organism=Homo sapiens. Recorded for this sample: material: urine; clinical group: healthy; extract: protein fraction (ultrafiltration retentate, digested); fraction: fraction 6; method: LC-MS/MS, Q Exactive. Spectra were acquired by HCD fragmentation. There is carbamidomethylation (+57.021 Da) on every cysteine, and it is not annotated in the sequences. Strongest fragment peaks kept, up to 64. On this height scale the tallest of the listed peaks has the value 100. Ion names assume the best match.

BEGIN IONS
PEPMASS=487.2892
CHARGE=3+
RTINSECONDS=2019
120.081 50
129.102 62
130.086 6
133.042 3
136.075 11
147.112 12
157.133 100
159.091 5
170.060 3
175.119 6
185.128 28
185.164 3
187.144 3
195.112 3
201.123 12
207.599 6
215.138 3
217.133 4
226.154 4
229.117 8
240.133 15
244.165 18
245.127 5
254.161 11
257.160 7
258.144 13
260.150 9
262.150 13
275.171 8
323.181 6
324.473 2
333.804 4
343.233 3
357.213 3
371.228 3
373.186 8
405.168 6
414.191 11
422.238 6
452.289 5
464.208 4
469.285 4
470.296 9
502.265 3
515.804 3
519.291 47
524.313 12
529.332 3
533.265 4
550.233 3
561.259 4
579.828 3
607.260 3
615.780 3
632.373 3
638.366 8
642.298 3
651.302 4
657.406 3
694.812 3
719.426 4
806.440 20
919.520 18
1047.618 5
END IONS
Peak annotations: a2 = 157.133, y1-H2O = 129.102, imm F = 120.081, y4 = 519.291, b2 = 185.128, y7 = 806.440, y8 = 919.520, y2-NH3 = 258.144, y1 = 147.112, y9²⁺ = 524.313, internal LS = 201.123, y4²⁺ = 260.150, internal IVEK = 470.296, internal PFQ = 373.186, y2 = 275.171, internal VE = 229.117, y11²⁺ = 638.366, y2-H2O = 257.160, y3 = 422.238, y1-NH3 = 130.086, internal PF = 245.127, y9 = 1047.618, internal PF-CO = 217.133, b7²⁺ = 371.228, internal VEK = 357.213, y5 = 632.373, y10-H2O²⁺ = 579.828, y4-NH3 = 502.265, y9-NH3²⁺ = 515.804
ID: AIVEKLSSLPFQK
Confidence: 99%
Elemental formula: C68H114N16O19
Calculated monoisotopic mass: 1458.8446 Da
Precursor mass error: +0.8 ppm
Bond coverage: 10 of 12
Species: Homo sapiens
Order not shown by the fragments: A1-I2, V3-E4